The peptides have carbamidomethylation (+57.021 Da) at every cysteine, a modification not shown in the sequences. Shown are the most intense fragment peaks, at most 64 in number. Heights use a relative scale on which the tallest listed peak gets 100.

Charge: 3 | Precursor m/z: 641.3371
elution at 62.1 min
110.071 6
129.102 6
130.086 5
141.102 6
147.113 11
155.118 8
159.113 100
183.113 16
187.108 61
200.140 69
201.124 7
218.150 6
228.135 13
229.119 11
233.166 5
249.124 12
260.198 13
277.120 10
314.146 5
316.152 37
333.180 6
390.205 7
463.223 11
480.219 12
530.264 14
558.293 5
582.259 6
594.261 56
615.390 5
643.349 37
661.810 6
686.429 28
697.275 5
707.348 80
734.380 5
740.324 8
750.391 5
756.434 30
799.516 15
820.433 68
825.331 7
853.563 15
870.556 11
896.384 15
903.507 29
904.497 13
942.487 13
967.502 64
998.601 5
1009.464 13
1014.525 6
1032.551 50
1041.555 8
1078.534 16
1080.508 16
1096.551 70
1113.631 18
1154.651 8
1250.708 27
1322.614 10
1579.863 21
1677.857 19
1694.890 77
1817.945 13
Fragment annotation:
147.113 → y1
260.198 → y2
615.390 → y5
686.429 → y6
799.516 → y7
870.556 → y8
998.601 → y9
1113.631 → y10
1250.708 → y11
1579.863 → y14
1694.890 → y15
904.497 → y16 2+
228.135 → b2
129.102 → y1-H2O
130.086 → y1-NH3
1677.857 → y15-NH3
200.140 → a2
316.152 → internal DLS
110.071 → imm. H
Proposed sequence: NIDLSEHDQAIANQILK
How sure: 0.99
Mass error: -0.5 ppm
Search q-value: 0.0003

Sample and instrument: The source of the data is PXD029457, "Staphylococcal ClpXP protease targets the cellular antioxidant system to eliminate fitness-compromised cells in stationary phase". Sampled organism(s): Staphylococcus aureus. Protease used: trypsin. Instrument = Orbitrap Fusion Lumos.